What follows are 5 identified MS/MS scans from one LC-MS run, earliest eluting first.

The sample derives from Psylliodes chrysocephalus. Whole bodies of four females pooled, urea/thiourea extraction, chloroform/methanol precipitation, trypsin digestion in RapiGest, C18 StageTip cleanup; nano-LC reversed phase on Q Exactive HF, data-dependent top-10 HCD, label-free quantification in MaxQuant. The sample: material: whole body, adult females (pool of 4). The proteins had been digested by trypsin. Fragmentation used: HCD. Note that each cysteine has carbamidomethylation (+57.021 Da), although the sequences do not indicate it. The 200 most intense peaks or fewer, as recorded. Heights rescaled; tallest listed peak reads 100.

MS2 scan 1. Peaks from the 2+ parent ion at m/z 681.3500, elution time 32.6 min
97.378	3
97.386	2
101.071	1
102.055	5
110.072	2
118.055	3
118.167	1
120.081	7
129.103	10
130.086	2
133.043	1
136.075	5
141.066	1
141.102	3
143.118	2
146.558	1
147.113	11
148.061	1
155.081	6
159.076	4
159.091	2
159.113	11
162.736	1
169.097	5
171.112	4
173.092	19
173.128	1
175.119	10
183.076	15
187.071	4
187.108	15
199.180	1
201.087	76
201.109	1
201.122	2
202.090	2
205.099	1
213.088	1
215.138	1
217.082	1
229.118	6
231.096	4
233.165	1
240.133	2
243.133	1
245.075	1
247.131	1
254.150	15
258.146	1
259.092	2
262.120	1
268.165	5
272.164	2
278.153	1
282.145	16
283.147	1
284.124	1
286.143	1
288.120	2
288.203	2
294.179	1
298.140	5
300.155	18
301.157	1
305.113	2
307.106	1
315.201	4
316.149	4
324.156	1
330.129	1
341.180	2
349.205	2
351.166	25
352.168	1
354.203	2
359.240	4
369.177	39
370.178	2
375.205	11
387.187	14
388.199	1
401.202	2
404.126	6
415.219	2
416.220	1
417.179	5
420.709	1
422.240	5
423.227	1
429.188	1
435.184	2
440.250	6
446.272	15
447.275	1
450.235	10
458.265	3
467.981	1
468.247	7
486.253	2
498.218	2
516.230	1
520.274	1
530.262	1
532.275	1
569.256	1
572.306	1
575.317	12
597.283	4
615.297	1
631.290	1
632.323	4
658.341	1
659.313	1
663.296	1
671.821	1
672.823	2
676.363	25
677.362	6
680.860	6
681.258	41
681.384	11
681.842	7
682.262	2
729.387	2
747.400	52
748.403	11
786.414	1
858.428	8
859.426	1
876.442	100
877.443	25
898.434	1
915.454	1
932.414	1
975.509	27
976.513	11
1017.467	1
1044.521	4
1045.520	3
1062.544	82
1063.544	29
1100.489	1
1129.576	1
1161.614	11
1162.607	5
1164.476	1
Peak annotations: 175.119 (y1+ +R) | 288.203 (y2+ +L) | 359.240 (y3+ +A) | 446.272 (y4+ +S) | 575.317 (y5+ +E) | 676.363 (y6+ +T) | 747.400 (y7+ +A) | 876.442 (y8+ +E) | 975.509 (y9+ +V) | 1062.544 (y10+ +S) | 1161.614 (y11+ +V) | 201.087 (b2+ +E[Methyl]G) | 300.155 (b3+ +V) | 387.187 (b4+ +S) | 486.253 (b5+ +V) | 615.297 (b6+ +E) | 729.387 (y7-H2O+) | 858.428 (y8-H2O+) | 572.306 (y11-H2O++) | 183.076 (b2-H2O+) | 282.145 (b3-H2O+) | 369.177 (b4-H2O+) | 468.247 (b5-H2O+) | 597.283 (b6-H2O+) | 173.092 (a2+) | 272.164 (a3+) | 458.265 (a5+) | 141.066 (int SA-H2O) | 159.076 (int SA) | 159.113 (int VS-CO) | 169.097 (int VS-H2O) | 187.108 (int VS) | 201.122 (int VE-CO) | 213.088 (int TE-H2O) | 217.082 (int ES) | 229.118 (int VE) | 231.096 (int TE) | 288.120 (int ESA) | 298.140 (int SVE-H2O) | 316.149 (int SVE) | 401.202 (int VEAT) | 415.219 (int VSVE) | 102.055 (immonium E) | 202.090 (b2+ isotope) | 283.147 (b3-H2O+ isotope) | 301.157 (b3+ isotope) | 370.178 (b4-H2O+ isotope) | 447.275 (y4+ isotope) | 677.362 (y6+ isotope) | 748.403 (y7+ isotope) | 859.426 (y8-H2O+ isotope) | 877.443 (y8+ isotope) | 976.513 (y9+ isotope) | 1063.544 (y10+ isotope)
Peptide: E[Methyl]GVSVEATESALR (probable)
Mods: methylation on E1

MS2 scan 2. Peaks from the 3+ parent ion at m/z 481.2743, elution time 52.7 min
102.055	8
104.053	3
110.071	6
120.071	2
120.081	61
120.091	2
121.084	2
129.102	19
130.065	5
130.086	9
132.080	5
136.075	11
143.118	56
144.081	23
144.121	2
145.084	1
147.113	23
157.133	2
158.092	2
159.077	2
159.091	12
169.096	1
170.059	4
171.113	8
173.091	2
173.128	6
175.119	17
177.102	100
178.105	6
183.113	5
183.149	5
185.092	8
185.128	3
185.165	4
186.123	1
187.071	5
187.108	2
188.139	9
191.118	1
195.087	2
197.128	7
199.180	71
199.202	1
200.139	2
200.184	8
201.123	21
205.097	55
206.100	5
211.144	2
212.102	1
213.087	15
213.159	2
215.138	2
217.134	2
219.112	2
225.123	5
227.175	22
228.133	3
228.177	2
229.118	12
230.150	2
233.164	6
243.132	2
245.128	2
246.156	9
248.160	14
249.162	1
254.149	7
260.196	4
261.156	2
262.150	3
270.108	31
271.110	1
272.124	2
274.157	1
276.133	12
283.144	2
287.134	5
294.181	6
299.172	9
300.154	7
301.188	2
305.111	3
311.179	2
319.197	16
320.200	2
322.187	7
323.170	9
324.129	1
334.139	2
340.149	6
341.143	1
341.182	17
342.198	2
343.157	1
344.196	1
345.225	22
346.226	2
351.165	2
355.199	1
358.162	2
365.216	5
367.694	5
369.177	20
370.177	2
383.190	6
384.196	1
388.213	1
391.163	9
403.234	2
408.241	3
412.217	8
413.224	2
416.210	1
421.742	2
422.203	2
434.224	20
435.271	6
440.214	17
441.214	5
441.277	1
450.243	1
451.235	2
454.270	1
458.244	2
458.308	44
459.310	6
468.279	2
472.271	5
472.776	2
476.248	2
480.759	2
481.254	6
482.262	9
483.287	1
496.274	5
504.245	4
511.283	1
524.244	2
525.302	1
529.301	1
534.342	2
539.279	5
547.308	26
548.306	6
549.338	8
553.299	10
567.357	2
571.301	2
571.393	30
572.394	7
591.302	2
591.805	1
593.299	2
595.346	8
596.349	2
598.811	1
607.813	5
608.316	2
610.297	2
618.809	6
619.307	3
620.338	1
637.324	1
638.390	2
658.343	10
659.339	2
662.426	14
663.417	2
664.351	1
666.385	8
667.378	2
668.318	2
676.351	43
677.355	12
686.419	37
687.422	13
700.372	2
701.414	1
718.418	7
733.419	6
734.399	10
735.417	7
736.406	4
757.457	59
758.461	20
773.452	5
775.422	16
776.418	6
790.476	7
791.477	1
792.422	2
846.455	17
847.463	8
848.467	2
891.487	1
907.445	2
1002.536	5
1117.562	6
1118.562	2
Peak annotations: 147.113 (y1+ +K) | 248.160 (y2+ +T) | 319.197 (y3+ +A) | 434.224 (y4+ +D) | 547.308 (y5+ +L) | 274.157 (y5++) | 676.351 (y6+ +E) | 775.422 (y7+ +V) | 388.213 (y7++) | 846.455 (y8+ +A) | 1002.536 (y10+ +GV) | 1117.562 (y11+ +D) | 607.813 (y12++ +P) | 664.351 (y13++ +L) | 227.175 (b2+ +IL) | 496.274 (b5+ +PDG) | 595.346 (b6+ +V) | 666.385 (b7+ +A) | 129.102 (y1-H2O+) | 130.086 (y1-NH3+) | 230.150 (y2-H2O+) | 301.188 (y3-H2O+) | 416.210 (y4-H2O+) | 529.301 (y5-H2O+) | 658.343 (y6-H2O+) | 598.811 (y12-H2O++) | 199.180 (a2+) | 468.279 (a5+) | 638.390 (a7+) | 228.133 (int GVA) | 270.108 (int PDG) | 272.124 (int DGV) | 300.154 (int AVE) | 340.149 (int ELD-H2O) | 358.162 (int ELD) | 369.177 (int PDGV) | 383.190 (int LPDG) | 440.214 (int PDGVA) | 539.279 (int PDGVAV) | 102.055 (immonium E) | 200.184 (a2+ isotope) | 228.177 (b2+ isotope) | 249.162 (y2+ isotope) | 271.110 (int PDG isotope) | 320.200 (y3+ isotope) | 370.177 (int PDGV isotope) | 384.196 (int LPDG isotope) | 441.214 (int PDGVA isotope) | 596.349 (b6+ isotope) | 608.316 (y12++ isotope) | 677.355 (y6+ isotope) | 847.463 (y8+ isotope) | 848.467 (y8+ 2nd isotope) | 1118.562 (y11+ isotope)
Peptide: ILPDGVAVELDATK isolated at M+1 (probable)
Mods: none

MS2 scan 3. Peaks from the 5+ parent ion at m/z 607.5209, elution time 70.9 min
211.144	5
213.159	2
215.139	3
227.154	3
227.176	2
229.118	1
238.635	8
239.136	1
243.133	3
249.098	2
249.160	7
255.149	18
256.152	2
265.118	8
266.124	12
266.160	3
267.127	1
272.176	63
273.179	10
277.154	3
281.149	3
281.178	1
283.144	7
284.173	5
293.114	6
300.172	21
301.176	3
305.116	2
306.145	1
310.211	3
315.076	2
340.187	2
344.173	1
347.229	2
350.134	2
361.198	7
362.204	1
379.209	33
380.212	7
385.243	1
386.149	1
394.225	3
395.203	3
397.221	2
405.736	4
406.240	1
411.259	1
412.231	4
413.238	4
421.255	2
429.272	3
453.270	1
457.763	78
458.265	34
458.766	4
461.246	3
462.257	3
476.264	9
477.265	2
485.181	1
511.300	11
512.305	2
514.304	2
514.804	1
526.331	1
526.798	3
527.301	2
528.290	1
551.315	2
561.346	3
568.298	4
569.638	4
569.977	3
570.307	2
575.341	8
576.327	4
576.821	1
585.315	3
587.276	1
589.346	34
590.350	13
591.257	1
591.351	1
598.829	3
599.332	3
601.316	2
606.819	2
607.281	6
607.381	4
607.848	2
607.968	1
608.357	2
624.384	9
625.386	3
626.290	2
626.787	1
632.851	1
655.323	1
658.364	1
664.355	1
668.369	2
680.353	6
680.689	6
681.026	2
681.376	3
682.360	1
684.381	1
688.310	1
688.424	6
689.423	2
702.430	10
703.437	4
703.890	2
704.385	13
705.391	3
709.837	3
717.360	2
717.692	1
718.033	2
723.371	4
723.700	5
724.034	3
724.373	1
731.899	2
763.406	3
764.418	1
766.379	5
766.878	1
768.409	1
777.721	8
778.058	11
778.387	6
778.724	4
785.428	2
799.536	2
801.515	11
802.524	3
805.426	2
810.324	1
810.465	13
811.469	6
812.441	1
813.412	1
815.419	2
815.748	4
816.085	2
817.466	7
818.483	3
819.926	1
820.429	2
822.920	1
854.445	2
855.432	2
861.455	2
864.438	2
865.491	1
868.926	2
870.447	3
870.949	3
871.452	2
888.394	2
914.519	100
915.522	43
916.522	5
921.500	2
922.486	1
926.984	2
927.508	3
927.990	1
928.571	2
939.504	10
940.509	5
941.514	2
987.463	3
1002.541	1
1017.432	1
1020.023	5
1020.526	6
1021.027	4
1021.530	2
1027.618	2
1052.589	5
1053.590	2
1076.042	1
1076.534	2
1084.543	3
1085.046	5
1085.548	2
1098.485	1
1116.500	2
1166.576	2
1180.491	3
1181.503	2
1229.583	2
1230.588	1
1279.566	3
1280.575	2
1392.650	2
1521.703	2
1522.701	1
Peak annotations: 284.173 (y2+ +HK) | 412.231 (y3+ +Q) | 511.300 (y4+ +V) | 624.384 (y5+ +L) | 810.465 (y6+ +W) | 405.736 (y6++) | 939.504 (y7+ +E) | 1052.589 (y8+ +L) | 526.798 (y8++) | 576.327 (y9++ +V) | 461.246 (y11+++ +DD) | 819.926 (y13++ +KE) | 870.447 (y14++ +T) | 926.984 (y15++ +L) | 1020.023 (y17++ +GE) | 680.353 (y17+++) | 1084.543 (y18++ +E) | 723.371 (y18+++) | 777.721 (y19+++ +Y) | 815.419 (y20+++ +I) | 266.124 (b2+ +HQ) | 379.209 (b3+ +I) | 476.264 (b4+ +P) | 238.635 (b4++) | 589.346 (b5+ +I) | 702.430 (b6+ +I) | 865.491 (b7+ +Y) | 266.160 (y2-H2O+) | 395.203 (y3-NH3+) | 397.221 (y6-NH3++) | 921.500 (y7-H2O+) | 922.486 (y7-NH3+) | 682.360 (y11-H2O++) | 861.455 (y14-H2O++) | 1076.042 (y18-NH3++) | 249.098 (b2-NH3+) | 361.198 (b3-H2O+) | 350.134 (int YEG) | 527.301 (int WLVQ) | 239.136 (b4++ isotope) | 267.127 (b2+ isotope) | 362.204 (b3-H2O+ isotope) | 380.212 (b3+ isotope) | 406.240 (y6++ isotope) | 477.265 (b4+ isotope) | 512.305 (y4+ isotope) | 590.350 (b5+ isotope) | 591.351 (b5+ 2nd isotope) | 625.386 (y5+ isotope) | 680.689 (y17+++ isotope) | 681.026 (y17+++ 2nd isotope) | 703.437 (b6+ isotope) | 723.700 (y18+++ isotope) | 724.034 (y18+++ 2nd isotope) | 724.373 (y18+++ 3rd isotope) | 778.058 (y19+++ isotope) | 778.387 (y19+++ 2nd isotope) | 778.724 (y19+++ 3rd isotope) | 811.469 (y6+ isotope) | 815.748 (y20+++ isotope) | 816.085 (y20+++ 2nd isotope) | 820.429 (y13++ isotope) | 870.949 (y14++ isotope) | 871.452 (y14++ 2nd isotope) | 940.509 (y7+ isotope) | 941.514 (y7+ 2nd isotope) | 1020.526 (y17++ isotope) | 1021.027 (y17++ 2nd isotope) | 1021.530 (y17++ 3rd isotope) | 1053.590 (y8+ isotope) | 1085.046 (y18++ isotope) | 1085.548 (y18++ 2nd isotope)
Peptide: HQIPIIYEGELTKEDDVLEWLVQHK isolated at M+1 (secure)
Mods: none

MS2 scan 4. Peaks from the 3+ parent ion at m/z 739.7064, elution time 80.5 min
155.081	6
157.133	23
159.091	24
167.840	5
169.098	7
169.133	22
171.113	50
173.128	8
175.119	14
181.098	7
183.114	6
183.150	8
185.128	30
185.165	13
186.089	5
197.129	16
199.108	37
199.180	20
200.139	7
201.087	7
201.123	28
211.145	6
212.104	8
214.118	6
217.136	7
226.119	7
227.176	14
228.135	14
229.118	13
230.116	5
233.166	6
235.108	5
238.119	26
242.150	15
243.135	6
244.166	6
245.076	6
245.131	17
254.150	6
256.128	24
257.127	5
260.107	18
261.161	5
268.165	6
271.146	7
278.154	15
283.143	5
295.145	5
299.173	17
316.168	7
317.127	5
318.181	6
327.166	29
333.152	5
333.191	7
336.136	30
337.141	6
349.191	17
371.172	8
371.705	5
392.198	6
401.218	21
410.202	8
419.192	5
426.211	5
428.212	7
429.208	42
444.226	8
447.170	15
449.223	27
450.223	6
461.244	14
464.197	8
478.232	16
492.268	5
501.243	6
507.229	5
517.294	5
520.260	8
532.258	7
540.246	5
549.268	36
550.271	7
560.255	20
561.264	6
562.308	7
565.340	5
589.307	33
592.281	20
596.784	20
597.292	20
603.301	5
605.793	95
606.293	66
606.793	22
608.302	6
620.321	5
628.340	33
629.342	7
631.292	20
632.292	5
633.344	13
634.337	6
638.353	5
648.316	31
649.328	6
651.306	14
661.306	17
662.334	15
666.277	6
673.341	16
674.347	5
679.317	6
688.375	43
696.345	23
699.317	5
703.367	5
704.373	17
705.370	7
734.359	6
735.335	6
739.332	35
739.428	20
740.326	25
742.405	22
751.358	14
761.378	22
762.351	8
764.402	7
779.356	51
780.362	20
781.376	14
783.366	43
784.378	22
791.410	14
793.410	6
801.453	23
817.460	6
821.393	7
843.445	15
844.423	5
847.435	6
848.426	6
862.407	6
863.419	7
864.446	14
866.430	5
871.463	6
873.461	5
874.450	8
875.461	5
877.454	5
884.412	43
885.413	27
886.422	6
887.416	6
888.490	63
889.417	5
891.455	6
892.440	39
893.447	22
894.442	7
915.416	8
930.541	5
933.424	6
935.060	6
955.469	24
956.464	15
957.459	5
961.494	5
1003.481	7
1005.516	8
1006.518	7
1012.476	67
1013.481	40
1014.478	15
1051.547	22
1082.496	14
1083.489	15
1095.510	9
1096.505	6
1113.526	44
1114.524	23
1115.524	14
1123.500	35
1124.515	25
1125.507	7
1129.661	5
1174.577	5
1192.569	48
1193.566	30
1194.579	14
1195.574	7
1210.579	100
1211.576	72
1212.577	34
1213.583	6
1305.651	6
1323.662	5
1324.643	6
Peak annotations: 278.154 (y2+ +MK) | 349.191 (y3+ +A) | 478.232 (y4+ +E) | 549.268 (y5+ +A) | 696.345 (y6+ +F) | 783.366 (y7+ +S) | 884.412 (y8+ +T) | 955.469 (y9+ +A) | 1012.476 (y10+ +G) | 1113.526 (y11+ +T) | 1210.579 (y12+ +P) | 605.793 (y12++) | 1323.662 (y13+ +L) | 662.334 (y13++) | 185.128 (b2+ +LA) | 316.168 (b3+ +M) | 444.226 (b4+ +Q) | 501.243 (b5+ +G) | 648.316 (b6+ +F) | 779.356 (b7+ +M) | 892.440 (b8+ +I) | 1005.516 (b9+ +L) | 679.317 (y6-NH3+) | 1095.510 (y11-H2O+) | 1192.569 (y12-H2O+) | 596.784 (y12-H2O++) | 1305.651 (y13-H2O+) | 426.211 (b4-H2O+) | 631.292 (b6-NH3+) | 157.133 (a2+) | 620.321 (a6+) | 751.358 (a7+) | 864.446 (a8+) | 238.119 (int PTG-H2O) | 256.128 (int PTG) | 317.127 (int MQG) | 327.166 (int PTGA) | 333.152 (int QGF) | 336.136 (int GFM) | 392.198 (int FMI) | 419.192 (int FAEA) | 428.212 (int PTGAT) | 449.223 (int GFMI) | 464.197 (int MQGF) | 337.141 (int GFM isotope) | 450.223 (int GFMI isotope) | 550.271 (y5+ isotope) | 606.293 (y12++ isotope) | 606.793 (y12++ 2nd isotope) | 632.292 (b6-NH3+ isotope) | 780.362 (b7+ isotope) | 885.413 (y8+ isotope) | 886.422 (y8+ 2nd isotope) | 893.447 (b8+ isotope) | 894.442 (b8+ 2nd isotope) | 956.464 (y9+ isotope) | 957.459 (y9+ 2nd isotope) | 1006.518 (b9+ isotope) | 1013.481 (y10+ isotope) | 1014.478 (y10+ 2nd isotope) | 1096.505 (y11-H2O+ isotope) | 1114.524 (y11+ isotope) | 1115.524 (y11+ 2nd isotope) | 1193.566 (y12-H2O+ isotope) | 1194.579 (y12-H2O+ 2nd isotope) | 1195.574 (y12-H2O+ 3rd isotope) | 1211.576 (y12+ isotope) | 1212.577 (y12+ 2nd isotope) | 1213.583 (y12+ 3rd isotope)
Peptide: LAMQGFMILPTGATSFAEAMK isolated at M+2 (secure)
Mods: none

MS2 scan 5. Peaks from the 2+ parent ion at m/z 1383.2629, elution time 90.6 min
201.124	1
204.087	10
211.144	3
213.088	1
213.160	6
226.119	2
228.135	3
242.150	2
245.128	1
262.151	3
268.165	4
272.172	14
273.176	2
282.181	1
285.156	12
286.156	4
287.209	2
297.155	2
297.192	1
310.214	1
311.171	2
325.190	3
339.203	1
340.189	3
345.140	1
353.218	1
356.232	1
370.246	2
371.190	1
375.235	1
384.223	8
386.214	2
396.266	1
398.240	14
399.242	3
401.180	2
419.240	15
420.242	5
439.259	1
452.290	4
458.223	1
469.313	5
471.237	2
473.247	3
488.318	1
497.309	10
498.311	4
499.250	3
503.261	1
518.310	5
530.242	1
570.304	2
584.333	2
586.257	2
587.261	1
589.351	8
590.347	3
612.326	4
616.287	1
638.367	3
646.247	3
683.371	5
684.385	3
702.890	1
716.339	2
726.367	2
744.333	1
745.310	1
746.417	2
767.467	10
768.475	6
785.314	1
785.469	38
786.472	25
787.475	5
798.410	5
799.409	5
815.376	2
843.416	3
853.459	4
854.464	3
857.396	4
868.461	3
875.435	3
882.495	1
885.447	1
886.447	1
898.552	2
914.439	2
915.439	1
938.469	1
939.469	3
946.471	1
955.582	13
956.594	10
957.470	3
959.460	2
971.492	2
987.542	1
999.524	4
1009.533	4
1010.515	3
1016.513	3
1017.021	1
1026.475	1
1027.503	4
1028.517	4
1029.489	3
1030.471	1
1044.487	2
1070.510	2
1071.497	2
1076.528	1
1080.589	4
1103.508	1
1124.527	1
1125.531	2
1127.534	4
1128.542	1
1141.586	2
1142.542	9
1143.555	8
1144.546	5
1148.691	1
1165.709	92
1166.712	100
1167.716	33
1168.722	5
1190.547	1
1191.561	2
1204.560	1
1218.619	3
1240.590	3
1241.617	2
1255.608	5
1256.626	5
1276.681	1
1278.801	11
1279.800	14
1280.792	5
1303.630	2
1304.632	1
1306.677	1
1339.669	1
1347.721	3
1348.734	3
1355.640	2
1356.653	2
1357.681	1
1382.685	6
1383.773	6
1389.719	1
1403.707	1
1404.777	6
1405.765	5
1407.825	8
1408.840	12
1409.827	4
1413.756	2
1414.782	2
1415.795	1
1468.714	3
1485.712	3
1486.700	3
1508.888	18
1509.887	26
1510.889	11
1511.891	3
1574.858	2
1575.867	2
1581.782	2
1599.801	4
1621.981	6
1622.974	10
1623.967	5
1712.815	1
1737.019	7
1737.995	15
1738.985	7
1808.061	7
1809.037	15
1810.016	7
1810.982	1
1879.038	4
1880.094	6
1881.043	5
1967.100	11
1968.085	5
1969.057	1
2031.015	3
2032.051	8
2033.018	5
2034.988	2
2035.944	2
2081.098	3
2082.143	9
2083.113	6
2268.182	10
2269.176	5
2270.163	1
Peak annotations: 272.172 (y2+ +PR) | 419.240 (y3+ +F) | 518.310 (y4+ +V) | 589.351 (y5+ +A) | 785.469 (y7+ +PV) | 898.552 (y8+ +L) | 955.582 (y9+ +G) | 1165.709 (y11+ +PI) | 1278.801 (y12+ +I) | 1407.825 (y13+ +E) | 1508.888 (y14+ +T) | 1621.981 (y15+ +I) | 1737.019 (y16+ +D) | 1808.061 (y17+ +A) | 1879.038 (y18+ +A) | 2081.098 (y20+ +DS) | 213.160 (b2+ +IV) | 398.240 (b4+ +GQ) | 497.309 (b5+ +V) | 798.410 (b7+ +WD) | 885.447 (b8+ +S) | 1027.503 (b10+ +AA) | 1142.542 (b11+ +D) | 1255.608 (b12+ +I) | 1356.653 (b13+ +T) | 1485.712 (b14+ +E) | 1148.691 (y11-NH3+) | 938.469 (b9-H2O+) | 939.469 (b9-NH3+) | 1124.527 (b11-H2O+) | 1125.531 (b11-NH3+) | 1339.669 (b13-NH3+) | 1468.714 (b14-NH3+) | 1581.782 (b15-NH3+) | 370.246 (a4+) | 469.313 (a5+) | 999.524 (a10+) | 211.144 (int IP) | 228.135 (int QV) | 245.128 (int FP) | 268.165 (int PIG) | 285.156 (int VGQ) | 286.156 (int VW) | 310.214 (int LPV) | 340.189 (int EIP) | 345.140 (int DSAA) | 371.190 (int AADI) | 384.223 (int VGQV) | 401.180 (int VWD) | 471.237 (int GQVW) | 273.176 (y2+ isotope) | 399.242 (b4+ isotope) | 420.242 (y3+ isotope) | 498.311 (b5+ isotope) | 786.472 (y7+ isotope) | 787.475 (y7+ 2nd isotope) | 799.409 (b7+ isotope) | 886.447 (b8+ isotope) | 1143.555 (b11+ isotope) | 1166.712 (y11+ isotope) | 1167.716 (y11+ 2nd isotope) | 1168.722 (y11+ 3rd isotope) | 1279.800 (y12+ isotope) | 1408.840 (y13+ isotope) | 1509.887 (y14+ isotope) | 1510.889 (y14+ 2nd isotope) | 1511.891 (y14+ 3rd isotope) | 1622.974 (y15+ isotope) | 1623.967 (y15+ 2nd isotope)
Peptide: IVGQVWDSAADITEIPIGLPVAVFPR isolated at M+2 (secure)
Mods: none